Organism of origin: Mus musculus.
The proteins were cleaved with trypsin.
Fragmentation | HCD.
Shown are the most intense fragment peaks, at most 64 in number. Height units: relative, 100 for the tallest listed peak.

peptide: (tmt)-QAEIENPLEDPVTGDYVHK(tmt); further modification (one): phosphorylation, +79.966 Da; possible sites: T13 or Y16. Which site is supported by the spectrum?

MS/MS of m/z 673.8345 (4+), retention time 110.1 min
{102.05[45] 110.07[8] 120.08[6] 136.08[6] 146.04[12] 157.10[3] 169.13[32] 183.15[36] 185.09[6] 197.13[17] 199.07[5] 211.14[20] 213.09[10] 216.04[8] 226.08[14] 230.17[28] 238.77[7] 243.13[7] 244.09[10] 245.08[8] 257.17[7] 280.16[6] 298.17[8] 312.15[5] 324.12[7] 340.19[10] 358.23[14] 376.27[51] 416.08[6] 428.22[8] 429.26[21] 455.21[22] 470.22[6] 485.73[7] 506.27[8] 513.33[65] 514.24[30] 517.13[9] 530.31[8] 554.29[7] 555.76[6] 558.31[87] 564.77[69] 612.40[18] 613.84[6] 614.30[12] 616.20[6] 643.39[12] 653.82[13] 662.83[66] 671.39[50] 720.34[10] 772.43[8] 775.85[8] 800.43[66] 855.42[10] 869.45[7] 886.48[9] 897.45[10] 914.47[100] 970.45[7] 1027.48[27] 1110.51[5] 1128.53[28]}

Y16 carries the modification: (tmt)-QAEIENPLEDPVTGDY(ph)VHK(tmt). The site that agrees with y6²⁺ at 514.24, y4 at 855.42 and y6 at 1027.48 is Y16 and not T13.

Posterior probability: 0.99
Explained peaks:
- Imm-E, 102.05
- Imm-H, 110.07
- Imm-Y, 136.08
- int. PV-CO, 169.13
- int. PL-CO, 183.15
- int. DP-CO, 185.09
- int. PV, 197.13
- int. PL, 211.14
- int. DP, 213.09
- Imm-Y(ph), 216.04
- int. EN-H2O, 226.08
- whole tag, 230.17
- int. EI, 243.13
- int. EN, 244.09
- int. ED, 245.08
- y2²⁺, 257.17
- int. PVT-H2O, 280.16
- int. PVT, 298.17
- int. DPV, 312.15
- int. PLE, 340.19
- b1, 358.23
- y1, 376.27
- int. GDY(ph), 416.08
- y4²⁺, 428.22
- b2, 429.26
- int. PLED, 455.21
- int. PVTGD, 470.22
- y5²⁺, 485.73
- y2, 513.33
- y6²⁺, 514.24
- int. TGDY(ph), 517.13
- a3, 530.31
- y7-H2O²⁺, 555.76
- b3, 558.31
- y7²⁺, 564.77
- y3, 612.40
- y8²⁺, 614.30
- a4, 643.39
- y9-H2O²⁺, 653.82
- y9²⁺, 662.83
- b4, 671.39
- y10²⁺, 720.34
- a5, 772.43
- y11-H2O²⁺, 775.85
- b5, 800.43
- y4, 855.42
- a6, 886.48
- b6-NH3, 897.45
- b6, 914.47
- y5, 970.45
- y6, 1027.48
- y7-H2O, 1110.51
- y7, 1128.53